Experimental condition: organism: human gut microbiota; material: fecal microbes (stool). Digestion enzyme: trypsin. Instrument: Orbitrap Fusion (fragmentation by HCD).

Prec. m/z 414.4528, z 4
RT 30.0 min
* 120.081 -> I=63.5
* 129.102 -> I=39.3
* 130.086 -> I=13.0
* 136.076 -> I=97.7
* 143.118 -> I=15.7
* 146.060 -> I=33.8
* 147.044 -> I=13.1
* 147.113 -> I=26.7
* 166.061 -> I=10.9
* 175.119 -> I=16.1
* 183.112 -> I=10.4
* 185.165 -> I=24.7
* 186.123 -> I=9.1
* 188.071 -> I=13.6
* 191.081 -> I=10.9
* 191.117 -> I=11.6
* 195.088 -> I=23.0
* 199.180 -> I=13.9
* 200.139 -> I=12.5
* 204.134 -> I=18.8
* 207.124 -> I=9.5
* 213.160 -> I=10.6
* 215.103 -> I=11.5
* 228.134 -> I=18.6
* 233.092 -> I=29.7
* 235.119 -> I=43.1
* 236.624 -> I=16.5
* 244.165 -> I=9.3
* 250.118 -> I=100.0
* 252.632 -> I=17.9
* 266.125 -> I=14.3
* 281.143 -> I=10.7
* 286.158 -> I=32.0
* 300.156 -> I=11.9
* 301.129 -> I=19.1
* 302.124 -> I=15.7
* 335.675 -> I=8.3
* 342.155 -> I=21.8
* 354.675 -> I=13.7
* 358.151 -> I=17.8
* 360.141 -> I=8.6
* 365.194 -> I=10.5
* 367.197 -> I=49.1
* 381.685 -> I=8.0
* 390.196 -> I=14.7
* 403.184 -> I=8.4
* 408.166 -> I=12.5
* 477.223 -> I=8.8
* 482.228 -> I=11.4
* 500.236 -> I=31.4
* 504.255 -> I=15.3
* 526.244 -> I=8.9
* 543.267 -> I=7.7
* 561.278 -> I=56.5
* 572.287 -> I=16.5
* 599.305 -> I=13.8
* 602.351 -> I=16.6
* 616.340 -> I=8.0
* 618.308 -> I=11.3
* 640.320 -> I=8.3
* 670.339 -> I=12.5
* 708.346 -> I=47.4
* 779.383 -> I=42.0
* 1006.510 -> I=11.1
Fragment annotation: 147.113 (y1 +K), 204.134 (y2 +G), 504.255 (y4 +H[Oxidation]F), 252.632 (y4^2), 561.278 (y5 +G), 281.143 (y5^2), 708.346 (y6 +F), 354.675 (y6^2), 779.383 (y7 +A), 390.196 (y7^2), 1006.510 (y10 +GAV), 572.287 (y11^2 +H), 129.102 (y1-H2O), 130.086 (y1-NH3), 186.123 (y2-H2O), 381.685 (y7-NH3^2), 250.118 (a2), 195.088 (internal HG), 207.124 (internal PH-CO), 228.134 (internal GAV), 235.119 (internal PH), 266.125 (internal HGA), 301.129 (internal H[Oxidation]F), 358.151 (internal FGH[Oxidation]), 365.194 (internal HGAV), 403.184 (internal HHGA), 500.236 (internal PHHGA), 599.305 (internal PHHGAV), 120.081 (imm. F), 136.076 (imm. Y)
Candidates, best first:
#1 NYPHHGAVAFGH[Oxidation]FGK	about even
Precursor neutral mass: 1653.782 Da